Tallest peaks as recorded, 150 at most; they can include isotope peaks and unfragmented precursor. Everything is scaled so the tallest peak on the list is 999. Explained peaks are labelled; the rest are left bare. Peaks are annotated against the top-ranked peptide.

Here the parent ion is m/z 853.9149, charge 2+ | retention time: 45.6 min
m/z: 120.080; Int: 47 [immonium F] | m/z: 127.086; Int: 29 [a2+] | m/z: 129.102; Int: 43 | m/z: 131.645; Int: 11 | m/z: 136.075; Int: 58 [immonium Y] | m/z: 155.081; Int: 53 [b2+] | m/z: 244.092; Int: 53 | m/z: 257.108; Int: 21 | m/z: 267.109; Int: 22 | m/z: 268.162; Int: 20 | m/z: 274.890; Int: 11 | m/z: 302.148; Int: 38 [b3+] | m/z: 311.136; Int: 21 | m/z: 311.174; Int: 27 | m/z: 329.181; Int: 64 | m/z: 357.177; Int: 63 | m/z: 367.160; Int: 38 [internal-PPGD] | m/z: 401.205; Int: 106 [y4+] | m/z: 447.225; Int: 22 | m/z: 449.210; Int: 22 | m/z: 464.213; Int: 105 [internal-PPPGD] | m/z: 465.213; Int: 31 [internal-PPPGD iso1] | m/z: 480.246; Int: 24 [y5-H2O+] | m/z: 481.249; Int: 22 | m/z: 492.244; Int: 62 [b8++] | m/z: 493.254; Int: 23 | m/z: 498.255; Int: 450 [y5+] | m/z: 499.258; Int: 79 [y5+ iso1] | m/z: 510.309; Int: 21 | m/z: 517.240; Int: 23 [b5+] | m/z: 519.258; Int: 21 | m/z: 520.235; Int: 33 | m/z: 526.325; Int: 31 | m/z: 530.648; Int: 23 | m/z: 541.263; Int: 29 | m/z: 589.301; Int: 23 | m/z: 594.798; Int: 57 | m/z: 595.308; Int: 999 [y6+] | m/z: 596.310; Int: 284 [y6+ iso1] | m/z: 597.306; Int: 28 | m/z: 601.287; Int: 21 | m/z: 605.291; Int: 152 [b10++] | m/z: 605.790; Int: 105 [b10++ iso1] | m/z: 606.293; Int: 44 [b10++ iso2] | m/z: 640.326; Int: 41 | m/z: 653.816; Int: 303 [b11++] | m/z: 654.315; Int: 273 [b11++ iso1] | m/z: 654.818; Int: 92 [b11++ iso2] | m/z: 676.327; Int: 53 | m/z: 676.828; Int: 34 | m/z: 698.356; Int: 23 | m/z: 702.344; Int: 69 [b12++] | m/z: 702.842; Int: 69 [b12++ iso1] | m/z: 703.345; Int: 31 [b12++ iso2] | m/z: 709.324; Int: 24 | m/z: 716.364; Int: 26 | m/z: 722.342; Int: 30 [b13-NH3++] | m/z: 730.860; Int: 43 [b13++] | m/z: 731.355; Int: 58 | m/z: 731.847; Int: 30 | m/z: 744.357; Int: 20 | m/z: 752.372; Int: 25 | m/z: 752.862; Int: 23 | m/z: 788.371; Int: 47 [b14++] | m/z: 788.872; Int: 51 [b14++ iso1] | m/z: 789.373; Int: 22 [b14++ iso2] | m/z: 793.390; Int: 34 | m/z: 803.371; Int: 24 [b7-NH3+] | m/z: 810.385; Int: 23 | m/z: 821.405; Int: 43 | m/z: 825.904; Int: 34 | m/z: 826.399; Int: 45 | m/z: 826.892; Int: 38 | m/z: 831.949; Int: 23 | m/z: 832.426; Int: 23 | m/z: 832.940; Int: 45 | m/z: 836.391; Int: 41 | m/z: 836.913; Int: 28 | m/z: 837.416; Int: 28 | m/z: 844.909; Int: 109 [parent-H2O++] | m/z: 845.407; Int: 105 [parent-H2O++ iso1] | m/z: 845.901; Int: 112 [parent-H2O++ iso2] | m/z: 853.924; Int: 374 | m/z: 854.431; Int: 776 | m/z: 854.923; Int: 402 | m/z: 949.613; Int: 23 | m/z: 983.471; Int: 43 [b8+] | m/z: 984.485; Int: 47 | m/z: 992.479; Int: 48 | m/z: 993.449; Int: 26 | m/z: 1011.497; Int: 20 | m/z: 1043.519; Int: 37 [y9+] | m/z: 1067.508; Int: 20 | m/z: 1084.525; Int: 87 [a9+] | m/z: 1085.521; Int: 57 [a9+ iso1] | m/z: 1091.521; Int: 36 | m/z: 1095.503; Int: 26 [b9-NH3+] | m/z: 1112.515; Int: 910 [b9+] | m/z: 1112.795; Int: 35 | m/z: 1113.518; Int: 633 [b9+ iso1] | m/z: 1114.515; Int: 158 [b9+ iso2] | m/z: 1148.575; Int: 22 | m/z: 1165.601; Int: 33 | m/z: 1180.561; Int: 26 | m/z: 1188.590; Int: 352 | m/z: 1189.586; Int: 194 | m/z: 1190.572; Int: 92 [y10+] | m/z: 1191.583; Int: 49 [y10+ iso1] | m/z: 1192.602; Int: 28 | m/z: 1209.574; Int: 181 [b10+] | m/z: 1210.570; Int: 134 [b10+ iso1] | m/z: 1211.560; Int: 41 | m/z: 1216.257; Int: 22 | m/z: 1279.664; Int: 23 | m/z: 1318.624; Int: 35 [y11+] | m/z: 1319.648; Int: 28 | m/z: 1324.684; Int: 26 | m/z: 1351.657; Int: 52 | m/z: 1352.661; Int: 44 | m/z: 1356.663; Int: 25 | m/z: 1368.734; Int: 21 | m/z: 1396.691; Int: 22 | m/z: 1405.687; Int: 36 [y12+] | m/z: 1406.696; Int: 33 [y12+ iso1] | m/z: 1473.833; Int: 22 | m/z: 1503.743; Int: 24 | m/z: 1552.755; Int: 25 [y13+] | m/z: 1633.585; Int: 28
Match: GPFSQFRYEPPPGDL
Chance of being right: 99%
Modified residues: none; Mass error: +3.1 ppm; Share of listed intensity explained: 61%; Cleavages seen: 12 of 14; Precursor neutral mass: 1705.815 Da; Stretches of unproven order: G1-P2, R7-Y8

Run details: Recorded for this sample: run type: standard. The technique used to fragment the peptides was HCD. These are synthetic peptides, not a digest.